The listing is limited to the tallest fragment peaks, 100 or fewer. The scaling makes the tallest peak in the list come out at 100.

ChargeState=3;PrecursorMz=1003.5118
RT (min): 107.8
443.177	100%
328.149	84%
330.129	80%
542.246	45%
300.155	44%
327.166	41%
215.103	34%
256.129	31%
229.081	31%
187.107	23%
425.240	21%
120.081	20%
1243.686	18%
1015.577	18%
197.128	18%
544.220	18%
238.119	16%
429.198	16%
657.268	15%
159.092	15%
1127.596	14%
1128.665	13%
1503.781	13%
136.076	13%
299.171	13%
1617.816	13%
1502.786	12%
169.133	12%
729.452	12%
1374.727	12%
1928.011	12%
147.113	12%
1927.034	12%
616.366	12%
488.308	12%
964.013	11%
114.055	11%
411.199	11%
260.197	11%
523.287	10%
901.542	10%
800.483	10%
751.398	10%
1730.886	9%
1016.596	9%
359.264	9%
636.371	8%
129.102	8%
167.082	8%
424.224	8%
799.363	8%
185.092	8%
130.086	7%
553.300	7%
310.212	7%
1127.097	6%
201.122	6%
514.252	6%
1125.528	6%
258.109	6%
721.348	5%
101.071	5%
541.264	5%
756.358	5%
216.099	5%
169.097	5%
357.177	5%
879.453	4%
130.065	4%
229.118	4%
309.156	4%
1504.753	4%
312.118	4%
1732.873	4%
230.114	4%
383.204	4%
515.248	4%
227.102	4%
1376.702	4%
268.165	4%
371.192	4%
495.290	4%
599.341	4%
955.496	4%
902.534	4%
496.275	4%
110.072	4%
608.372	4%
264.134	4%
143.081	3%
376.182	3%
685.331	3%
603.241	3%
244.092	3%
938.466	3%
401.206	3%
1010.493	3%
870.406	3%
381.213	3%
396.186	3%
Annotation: y1 at 147.113, y2 at 260.197, y3 at 359.264, y4 at 488.308, y5 at 616.366, y6 at 729.452, y7 at 800.483, y8 at 901.542, y9 at 1015.577, y10 at 1128.665, y11 at 1243.686, y12 at 1374.727, y14 at 1502.786, y15 at 1617.816, y16 at 1730.886, y18 at 1927.034, y18 2+ at 964.013, y22 2+ at 1127.097, b1 at 114.055, b2 at 229.081, b3 at 328.149, b4 at 443.177, b5 at 542.246, b6 at 657.268, y1-H2O at 129.102, y1-NH3 at 130.086, y5-NH3 at 599.341, y18-NH3 2+ at 955.496, a3 at 300.155, a5 at 514.252, precursor 2+ at 1504.753, int. AA at 143.081, int. PS-H2O at 167.082, int. AP at 169.097, int. VP-CO at 169.133, int. PS at 185.092, int. DV-CO at 187.107, int. VP at 197.128, int. LD-CO at 201.122, int. DV at 215.103, int. NT at 216.099, int. LD at 229.118, int. SAA at 230.114, int. PSA-H2O at 238.119, int. DGA at 244.092, int. PSA at 256.129, int. QE at 258.109, int. APV at 268.165, int. PVL at 310.212, int. PSAA at 327.166, int. DVD at 330.129, int. QEV at 357.177, int. LQE at 371.192, int. PVLD at 425.240, int. DVDV at 429.198, int. PSAAPV at 523.287, int. PVLDGA at 553.300, imm Q at 101.071, y22 2+ isotope at 1127.596, y14 isotope at 1503.781
Candidate sequences:
#1 (ac)-ADVDVDVPSAAPVLDGAMDINTALQEVLK	very high
Theoretical neutral mass: 3007.5060 Da; Residues whose order the peaks leave open: P8-A11, P12-V13, G16-A17

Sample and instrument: The analysed material came from Drosophila melanogaster. Peptides were generated by digestion with trypsin. Tandem mass spectra were obtained on Q Exactive by means of HCD fragmentation.